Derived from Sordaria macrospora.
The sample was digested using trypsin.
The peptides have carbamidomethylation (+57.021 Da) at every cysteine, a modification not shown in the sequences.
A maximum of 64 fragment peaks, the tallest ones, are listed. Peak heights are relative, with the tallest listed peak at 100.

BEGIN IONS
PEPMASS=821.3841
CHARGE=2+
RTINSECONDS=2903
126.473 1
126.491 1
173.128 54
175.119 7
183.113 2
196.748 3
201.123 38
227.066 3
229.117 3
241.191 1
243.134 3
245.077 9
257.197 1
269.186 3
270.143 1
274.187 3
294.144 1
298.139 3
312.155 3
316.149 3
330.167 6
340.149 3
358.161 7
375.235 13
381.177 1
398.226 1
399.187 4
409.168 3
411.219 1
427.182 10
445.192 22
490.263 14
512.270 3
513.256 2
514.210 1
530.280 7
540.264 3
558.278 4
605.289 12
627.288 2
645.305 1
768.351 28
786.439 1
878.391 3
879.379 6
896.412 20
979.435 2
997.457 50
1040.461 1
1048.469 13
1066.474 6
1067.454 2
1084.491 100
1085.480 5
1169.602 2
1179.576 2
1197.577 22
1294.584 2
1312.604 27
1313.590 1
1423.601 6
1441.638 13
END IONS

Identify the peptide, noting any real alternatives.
{"SLEDLSTQYDDTVR": "almost certain, 99%"}

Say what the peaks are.
a2 = 173.128; y1 = 175.119; b2-H2O = 183.113; b2 = 201.123; internal ED-H2O = 227.066; internal DL = 229.117; internal LE = 243.134; internal ED = 245.077; y2 = 274.187; internal DLS-H2O = 298.139; b3-H2O = 312.155; internal DLS = 316.149; b3 = 330.167; internal LED-H2O = 340.149; internal LED = 358.161; y3 = 375.235; b4-H2O = 427.182; b4 = 445.192; y4 = 490.263; a5 = 530.280; b5-H2O = 540.264; b5 = 558.278; y5 = 605.289; b6 = 645.305; y6 = 768.351; y7-H2O = 878.391; y7-NH3 = 879.379; y7 = 896.412; y8 = 997.457; y9-H2O = 1066.474; y9-NH3 = 1067.454; y9 = 1084.491; y10-H2O = 1179.576; y10 = 1197.577; y11-H2O = 1294.584; y11 = 1312.604; y12 = 1441.638